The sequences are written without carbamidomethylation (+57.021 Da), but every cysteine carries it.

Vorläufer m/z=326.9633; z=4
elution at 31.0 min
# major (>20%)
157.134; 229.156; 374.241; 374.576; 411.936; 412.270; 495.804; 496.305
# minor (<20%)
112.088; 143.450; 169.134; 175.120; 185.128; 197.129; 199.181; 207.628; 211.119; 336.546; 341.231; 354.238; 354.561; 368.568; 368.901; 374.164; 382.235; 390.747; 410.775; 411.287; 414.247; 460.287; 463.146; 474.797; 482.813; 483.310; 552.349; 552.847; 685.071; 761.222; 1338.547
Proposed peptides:
1) ALLARPLRPAAR (secure, 99%)
Formula: C58H105N21O13
Mass error: +3.1 ppm
Species: Homo sapiens
Residues the ladder does not order: A4-R5, P6-R8, P9-A11
Labelled peaks:
112.088 imm R-NH3
157.134 a2
175.120 y1
185.128 b2
207.628 y4++
336.546 y9+++
341.231 internal-LAR
374.241 y10+++
382.235 y7-NH3++
390.747 y7++
411.936 y11+++
414.247 y4
460.287 y8-NH3++
495.804 y9-NH3++
496.305 y9-NH3++ isotope
552.349 y10-NH3++

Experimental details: The sample material stems from Homo sapiens. Digestion protease: trypsin. Fragmentation method: HCD.